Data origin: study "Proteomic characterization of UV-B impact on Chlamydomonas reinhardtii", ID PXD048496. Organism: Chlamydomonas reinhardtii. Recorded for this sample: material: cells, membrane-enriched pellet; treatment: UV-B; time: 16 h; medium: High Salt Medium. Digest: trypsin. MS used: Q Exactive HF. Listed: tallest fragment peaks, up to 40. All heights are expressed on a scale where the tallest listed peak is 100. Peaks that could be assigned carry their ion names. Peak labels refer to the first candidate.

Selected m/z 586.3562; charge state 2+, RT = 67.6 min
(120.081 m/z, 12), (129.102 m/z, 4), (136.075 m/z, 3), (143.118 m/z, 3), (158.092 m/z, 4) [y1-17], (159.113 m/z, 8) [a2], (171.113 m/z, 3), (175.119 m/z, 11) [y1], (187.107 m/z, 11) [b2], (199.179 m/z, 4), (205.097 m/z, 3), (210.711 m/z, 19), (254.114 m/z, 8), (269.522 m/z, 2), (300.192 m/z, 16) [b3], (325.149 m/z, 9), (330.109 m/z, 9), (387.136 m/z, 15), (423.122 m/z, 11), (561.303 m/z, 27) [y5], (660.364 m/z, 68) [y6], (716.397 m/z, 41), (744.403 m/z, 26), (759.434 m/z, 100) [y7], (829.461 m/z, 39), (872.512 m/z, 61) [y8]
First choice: SVLLVVLTGDR
Match confidence: high, 99%
Other possibilities: none close
Formula: C52H94N14O16
Calculated mass: 1170.6972 Da
Share of listed intensity explained: 59%
Organism: Chlamydomonas reinhardtii